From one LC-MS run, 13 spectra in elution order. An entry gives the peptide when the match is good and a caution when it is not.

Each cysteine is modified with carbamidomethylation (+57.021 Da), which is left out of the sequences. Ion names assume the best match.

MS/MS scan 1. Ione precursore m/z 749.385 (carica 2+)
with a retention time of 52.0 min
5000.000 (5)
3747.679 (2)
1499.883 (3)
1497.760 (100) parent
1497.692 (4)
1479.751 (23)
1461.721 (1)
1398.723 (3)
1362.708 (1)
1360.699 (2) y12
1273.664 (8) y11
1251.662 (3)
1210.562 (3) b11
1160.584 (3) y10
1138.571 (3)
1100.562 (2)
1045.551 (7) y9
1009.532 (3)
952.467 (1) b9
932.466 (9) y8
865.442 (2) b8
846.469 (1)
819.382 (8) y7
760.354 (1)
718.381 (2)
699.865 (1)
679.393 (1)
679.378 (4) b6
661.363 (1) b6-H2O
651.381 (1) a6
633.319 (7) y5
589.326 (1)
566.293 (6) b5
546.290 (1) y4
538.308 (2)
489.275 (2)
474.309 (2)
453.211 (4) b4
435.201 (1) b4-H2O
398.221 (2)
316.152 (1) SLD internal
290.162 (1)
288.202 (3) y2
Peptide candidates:
1) HSLDLLADSEEIR: 99%
Modified residues: none | Chemical formula: C63H104N18O24 | Share of listed intensity explained: 71% | Bonds covered: 9 of 12 | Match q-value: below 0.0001 | Residues whose order the peaks leave open: A7-D8, I12-R13

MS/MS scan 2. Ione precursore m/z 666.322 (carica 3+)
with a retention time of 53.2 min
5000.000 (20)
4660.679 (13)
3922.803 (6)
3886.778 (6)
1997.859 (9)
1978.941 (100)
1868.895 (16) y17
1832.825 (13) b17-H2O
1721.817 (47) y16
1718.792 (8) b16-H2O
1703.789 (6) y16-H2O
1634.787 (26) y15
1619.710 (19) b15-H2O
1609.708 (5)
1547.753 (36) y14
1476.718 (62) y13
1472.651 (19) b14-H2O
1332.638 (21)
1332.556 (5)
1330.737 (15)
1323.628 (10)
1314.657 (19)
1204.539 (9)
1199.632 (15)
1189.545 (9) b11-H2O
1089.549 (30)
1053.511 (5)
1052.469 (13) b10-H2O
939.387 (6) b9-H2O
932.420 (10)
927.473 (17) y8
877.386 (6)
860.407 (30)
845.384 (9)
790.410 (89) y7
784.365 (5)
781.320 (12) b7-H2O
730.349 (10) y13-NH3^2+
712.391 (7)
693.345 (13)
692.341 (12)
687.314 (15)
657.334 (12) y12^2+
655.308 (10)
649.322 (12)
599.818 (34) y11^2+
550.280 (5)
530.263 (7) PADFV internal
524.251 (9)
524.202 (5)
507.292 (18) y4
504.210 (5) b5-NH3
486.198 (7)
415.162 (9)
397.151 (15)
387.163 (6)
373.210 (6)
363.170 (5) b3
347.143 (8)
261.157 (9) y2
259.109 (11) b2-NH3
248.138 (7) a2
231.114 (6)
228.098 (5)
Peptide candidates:
1) QFSSAYDTGLHPADFVNK: 99%
Modified residues: none | Chemical formula: C90H129N23O29 | Share of listed intensity explained: 51% | Bonds covered: 11 of 17 | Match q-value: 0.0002 | Residues whose order the peaks leave open: T8-L10, P12-D14, F15-V16, N17-K18

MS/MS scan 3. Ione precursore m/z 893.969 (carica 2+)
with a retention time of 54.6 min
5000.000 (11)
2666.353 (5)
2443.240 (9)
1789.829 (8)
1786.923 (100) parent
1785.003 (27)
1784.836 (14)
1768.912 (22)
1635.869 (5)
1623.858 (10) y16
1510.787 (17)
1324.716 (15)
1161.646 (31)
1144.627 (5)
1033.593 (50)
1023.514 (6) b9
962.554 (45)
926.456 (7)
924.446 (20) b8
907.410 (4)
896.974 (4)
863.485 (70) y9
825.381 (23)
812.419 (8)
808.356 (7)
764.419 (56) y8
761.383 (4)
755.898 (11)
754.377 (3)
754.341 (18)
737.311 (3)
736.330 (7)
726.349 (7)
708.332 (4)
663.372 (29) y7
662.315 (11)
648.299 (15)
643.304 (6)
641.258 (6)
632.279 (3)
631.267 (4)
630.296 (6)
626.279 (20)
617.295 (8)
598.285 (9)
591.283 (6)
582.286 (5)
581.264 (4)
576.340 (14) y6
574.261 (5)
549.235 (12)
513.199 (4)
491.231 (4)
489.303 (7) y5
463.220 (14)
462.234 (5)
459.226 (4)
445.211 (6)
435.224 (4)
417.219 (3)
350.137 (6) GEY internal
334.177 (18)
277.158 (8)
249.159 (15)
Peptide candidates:
1) YVGEYQAIVTSSAGTIK: 75%

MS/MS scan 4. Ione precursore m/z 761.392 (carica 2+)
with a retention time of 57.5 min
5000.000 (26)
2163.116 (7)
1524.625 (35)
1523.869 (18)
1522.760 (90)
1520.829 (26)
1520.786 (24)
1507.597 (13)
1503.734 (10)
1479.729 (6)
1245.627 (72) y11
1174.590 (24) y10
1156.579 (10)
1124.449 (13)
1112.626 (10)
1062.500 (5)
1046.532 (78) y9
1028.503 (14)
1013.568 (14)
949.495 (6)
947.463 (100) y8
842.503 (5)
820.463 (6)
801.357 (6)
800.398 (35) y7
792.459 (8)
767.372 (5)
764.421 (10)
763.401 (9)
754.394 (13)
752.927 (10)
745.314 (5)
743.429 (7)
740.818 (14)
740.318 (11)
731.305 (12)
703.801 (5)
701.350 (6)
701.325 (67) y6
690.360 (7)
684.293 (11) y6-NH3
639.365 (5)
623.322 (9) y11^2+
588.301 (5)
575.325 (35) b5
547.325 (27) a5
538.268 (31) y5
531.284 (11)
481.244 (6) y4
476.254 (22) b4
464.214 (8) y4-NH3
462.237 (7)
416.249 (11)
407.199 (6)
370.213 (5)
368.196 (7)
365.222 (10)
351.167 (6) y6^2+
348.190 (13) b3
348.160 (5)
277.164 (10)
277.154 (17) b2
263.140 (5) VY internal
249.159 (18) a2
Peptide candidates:
1) YIAQVFVYGNGYK: 99%
Modified residues: none | Chemical formula: C74H104N16O19 | Share of listed intensity explained: 51% | Bonds covered: 8 of 12 | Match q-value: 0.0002 | Residues whose order the peaks leave open: Y1-I2, N10-K13

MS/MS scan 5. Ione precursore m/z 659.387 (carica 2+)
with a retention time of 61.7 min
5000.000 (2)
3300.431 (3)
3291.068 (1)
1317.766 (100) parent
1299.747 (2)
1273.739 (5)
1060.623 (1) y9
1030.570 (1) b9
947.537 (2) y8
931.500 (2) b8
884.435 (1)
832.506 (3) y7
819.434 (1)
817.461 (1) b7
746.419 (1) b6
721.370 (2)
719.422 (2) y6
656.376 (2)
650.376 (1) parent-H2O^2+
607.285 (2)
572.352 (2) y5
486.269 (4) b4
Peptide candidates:
1) TRLDLFANVIR: 90%
Modified residues: none | Chemical formula: C59H100N18O16 | Share of listed intensity explained: 85% | Bonds covered: 8 of 10 | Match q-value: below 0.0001 | Residues whose order the peaks leave open: T1-R2, I10-R11

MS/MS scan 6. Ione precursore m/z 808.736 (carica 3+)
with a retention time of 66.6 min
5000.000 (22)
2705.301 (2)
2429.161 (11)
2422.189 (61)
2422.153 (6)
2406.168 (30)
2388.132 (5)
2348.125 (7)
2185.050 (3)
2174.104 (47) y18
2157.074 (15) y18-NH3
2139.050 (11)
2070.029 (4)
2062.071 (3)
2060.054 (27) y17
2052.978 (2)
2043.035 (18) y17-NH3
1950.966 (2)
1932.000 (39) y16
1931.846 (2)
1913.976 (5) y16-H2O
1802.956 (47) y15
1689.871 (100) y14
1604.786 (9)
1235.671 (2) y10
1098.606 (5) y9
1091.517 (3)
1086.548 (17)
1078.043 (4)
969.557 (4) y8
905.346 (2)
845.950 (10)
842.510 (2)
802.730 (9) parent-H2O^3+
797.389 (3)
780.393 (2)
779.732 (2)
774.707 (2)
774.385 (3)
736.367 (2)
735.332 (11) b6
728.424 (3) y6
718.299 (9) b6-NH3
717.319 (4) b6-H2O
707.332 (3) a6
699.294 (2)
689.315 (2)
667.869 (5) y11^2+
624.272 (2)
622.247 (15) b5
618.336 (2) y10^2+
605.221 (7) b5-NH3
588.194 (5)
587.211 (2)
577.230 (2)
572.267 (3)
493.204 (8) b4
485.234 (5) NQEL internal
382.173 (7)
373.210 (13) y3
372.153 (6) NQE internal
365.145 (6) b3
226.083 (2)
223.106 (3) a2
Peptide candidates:
1) SYNQELPEEVHEQLEILPEK: 99%
Modified residues: none | Chemical formula: C107H166N26O38 | Share of listed intensity explained: 62% | Bonds covered: 11 of 19 | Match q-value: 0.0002 | Residues whose order the peaks leave open: S1-Y2, P7-E9, Q13-L14, E15-L17, P18-K20

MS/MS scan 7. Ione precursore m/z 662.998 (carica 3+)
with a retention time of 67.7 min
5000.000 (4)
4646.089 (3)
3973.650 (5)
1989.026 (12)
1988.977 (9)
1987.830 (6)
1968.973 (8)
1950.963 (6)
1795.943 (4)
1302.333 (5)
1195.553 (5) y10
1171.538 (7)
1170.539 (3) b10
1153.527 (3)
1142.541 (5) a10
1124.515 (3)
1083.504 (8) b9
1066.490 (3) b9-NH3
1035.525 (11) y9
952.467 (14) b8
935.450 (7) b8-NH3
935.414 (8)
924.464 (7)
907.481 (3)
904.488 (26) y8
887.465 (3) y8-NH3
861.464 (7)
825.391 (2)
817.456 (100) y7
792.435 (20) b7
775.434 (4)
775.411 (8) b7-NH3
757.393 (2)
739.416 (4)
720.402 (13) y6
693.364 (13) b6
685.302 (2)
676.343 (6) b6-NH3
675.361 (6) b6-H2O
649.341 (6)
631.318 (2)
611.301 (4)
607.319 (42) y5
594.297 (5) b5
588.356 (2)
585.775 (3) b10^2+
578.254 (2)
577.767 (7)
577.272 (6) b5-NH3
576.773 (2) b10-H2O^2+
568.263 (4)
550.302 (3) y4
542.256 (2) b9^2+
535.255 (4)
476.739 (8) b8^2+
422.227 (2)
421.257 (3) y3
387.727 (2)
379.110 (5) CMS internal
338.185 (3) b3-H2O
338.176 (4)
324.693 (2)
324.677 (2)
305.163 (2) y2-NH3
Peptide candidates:
1) QNLHTVVCMSPIGEVFR: 99%
Modified residues: only the fixed ones | Chemical formula: C86H139N25O25S2 | Share of listed intensity explained: 68% | Bonds covered: 10 of 16 | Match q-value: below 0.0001 | Residues whose order the peaks leave open: Q1-T5, V15-R17

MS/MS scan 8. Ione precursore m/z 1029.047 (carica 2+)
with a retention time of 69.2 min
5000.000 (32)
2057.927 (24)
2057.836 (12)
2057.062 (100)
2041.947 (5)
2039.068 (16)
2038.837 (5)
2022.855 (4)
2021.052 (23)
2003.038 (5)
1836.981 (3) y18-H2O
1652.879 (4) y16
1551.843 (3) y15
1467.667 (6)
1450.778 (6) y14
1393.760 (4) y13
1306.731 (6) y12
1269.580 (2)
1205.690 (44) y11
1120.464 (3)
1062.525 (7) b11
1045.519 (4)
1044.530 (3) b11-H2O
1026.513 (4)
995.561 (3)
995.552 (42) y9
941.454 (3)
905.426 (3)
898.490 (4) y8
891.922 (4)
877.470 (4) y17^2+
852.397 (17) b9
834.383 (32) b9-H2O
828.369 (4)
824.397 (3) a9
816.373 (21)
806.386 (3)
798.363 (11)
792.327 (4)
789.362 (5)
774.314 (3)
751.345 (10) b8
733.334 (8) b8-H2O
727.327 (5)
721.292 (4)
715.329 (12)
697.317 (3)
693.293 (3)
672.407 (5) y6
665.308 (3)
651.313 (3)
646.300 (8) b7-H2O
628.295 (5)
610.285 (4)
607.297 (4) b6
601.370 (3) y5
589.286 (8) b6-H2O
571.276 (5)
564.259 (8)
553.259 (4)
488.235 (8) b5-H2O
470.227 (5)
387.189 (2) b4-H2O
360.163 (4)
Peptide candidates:
1) TTTTTTGSTPLPPEAAELLR: 99%
Modified residues: none | Chemical formula: C88H149N23O33 | Share of listed intensity explained: 39% | Bonds covered: 11 of 19 | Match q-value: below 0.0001 | Residues whose order the peaks leave open: P10-L11, P13-E14, A16-R20

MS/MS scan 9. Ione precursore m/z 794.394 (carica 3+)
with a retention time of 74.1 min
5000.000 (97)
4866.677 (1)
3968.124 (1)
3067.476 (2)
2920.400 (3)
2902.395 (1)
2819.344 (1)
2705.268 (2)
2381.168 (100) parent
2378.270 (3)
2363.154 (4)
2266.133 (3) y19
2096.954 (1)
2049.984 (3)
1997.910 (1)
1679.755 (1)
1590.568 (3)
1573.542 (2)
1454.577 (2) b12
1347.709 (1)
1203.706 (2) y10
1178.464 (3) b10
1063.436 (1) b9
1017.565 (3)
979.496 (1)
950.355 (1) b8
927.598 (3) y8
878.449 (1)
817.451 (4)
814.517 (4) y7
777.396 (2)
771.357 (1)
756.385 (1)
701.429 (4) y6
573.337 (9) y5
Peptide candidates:
1) DSSRDEMEIDFEILKPSTLR: 90%
Modified residues: none | Chemical formula: C101H165N27O37S | Share of listed intensity explained: 48% | Bonds covered: 8 of 19 | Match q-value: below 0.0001 | Residues whose order the peaks leave open: S2-E8, F11-E12, P16-R20

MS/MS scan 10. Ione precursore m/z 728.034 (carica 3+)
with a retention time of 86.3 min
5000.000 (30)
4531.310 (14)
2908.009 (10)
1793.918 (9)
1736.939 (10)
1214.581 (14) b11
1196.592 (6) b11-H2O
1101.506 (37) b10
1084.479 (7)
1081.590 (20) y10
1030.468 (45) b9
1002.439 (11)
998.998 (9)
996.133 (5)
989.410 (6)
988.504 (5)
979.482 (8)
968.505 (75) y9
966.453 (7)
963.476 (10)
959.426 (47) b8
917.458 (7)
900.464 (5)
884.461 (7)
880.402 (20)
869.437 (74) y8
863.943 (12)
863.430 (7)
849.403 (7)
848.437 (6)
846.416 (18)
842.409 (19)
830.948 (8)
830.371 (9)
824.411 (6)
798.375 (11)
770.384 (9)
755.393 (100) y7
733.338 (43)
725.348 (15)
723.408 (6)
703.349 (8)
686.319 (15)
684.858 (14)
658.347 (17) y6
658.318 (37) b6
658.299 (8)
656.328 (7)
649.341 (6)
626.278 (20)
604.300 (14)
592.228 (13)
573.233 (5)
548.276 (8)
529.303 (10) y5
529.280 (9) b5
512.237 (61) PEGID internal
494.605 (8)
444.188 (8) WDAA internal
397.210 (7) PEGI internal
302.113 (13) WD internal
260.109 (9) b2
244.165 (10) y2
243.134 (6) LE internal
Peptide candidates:
1) CVGVLEWDAAIVNPEGIDPK: 99%
Modified residues: only the fixed ones | Chemical formula: C97H152N24O31S | Share of listed intensity explained: 56% | Bonds covered: 12 of 19 | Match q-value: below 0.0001 | Residues whose order the peaks leave open: C1-V2, G3-L5, W7-D8, G16-D18, P19-K20

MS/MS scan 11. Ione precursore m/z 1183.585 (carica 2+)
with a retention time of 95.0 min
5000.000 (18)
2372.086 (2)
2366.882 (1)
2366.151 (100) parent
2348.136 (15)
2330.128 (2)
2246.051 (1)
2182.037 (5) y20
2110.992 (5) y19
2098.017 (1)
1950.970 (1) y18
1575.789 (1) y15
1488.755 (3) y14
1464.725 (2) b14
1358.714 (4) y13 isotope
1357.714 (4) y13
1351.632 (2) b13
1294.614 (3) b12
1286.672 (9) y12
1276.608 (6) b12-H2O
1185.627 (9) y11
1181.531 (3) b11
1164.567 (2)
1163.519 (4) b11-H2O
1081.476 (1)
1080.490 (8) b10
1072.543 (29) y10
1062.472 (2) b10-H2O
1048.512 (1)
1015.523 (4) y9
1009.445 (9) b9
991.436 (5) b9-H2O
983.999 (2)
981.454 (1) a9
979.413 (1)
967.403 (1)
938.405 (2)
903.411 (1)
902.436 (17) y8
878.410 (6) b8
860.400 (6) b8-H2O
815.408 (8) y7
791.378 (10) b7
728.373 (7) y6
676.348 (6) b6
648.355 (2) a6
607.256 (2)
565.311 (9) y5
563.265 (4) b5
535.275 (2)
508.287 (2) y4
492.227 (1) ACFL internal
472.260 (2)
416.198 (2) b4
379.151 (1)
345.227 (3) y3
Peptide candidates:
1) LAACFLDSMATLGLSSYGYGLR: 98%
Modified residues: only the fixed ones | Chemical formula: C105H164N26O32S2 | Share of listed intensity explained: 84% | Bonds covered: 18 of 21 | Residues whose order the peaks leave open: L1-A2, G20-R22

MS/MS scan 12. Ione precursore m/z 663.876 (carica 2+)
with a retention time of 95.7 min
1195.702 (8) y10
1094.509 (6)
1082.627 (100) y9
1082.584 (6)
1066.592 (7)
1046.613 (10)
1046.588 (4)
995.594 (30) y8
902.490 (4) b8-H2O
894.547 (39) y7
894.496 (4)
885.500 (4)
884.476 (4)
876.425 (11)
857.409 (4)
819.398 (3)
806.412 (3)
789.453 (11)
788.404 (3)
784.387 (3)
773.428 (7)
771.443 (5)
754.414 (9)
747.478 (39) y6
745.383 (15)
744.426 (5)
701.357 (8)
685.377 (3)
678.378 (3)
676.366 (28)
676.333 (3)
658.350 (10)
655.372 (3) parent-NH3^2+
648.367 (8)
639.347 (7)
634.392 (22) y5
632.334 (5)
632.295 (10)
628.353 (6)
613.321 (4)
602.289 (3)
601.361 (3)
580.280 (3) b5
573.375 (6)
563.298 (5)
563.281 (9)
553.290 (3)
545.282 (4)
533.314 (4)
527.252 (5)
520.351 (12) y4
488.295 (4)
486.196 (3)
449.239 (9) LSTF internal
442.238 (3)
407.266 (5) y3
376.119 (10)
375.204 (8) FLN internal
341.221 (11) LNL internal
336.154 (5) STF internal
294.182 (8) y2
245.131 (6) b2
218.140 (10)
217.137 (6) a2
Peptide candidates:
1) MLSTFLNLIFK: 99%
Modified residues: none | Chemical formula: C64H103N13O15S | Share of listed intensity explained: 52% | Bonds covered: 9 of 10 | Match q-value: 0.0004 | Residues whose order the peaks leave open: F10-K11

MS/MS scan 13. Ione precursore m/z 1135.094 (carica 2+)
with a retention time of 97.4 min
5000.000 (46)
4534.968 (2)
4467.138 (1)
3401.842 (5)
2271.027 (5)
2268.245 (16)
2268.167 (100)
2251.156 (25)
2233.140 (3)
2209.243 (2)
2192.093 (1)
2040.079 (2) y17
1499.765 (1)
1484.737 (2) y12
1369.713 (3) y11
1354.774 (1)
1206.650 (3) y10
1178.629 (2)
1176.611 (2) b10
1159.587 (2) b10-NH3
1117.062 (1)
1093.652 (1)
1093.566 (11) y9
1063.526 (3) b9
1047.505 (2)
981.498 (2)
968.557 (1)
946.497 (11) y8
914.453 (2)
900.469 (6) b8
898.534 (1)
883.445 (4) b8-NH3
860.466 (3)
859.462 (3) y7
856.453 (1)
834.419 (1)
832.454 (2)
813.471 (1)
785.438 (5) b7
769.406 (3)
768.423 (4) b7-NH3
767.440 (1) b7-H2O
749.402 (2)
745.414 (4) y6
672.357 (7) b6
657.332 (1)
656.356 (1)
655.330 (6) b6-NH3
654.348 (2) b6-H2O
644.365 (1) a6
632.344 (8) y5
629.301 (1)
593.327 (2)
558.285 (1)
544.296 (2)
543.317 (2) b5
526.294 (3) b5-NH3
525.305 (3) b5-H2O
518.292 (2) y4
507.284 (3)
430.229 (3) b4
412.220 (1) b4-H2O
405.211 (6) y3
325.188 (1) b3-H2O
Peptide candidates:
1) QTLSLELDYIFSNLNLTER: 99%
Modified residues: none | Chemical formula: C101H161N25O34 | Share of listed intensity explained: 31% | Bonds covered: 14 of 18 | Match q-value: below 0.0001 | Residues whose order the peaks leave open: Q1-T2, L3-S4, T17-R19

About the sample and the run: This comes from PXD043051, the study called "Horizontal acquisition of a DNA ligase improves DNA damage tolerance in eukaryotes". The sample comes from Adineta vaga. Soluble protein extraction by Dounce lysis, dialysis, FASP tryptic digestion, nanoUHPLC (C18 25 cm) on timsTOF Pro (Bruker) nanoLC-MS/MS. Conditions of this sample: material: whole animal soluble protein extract. Proteins were digested with trypsin. Data were collected on timsTOF Pro.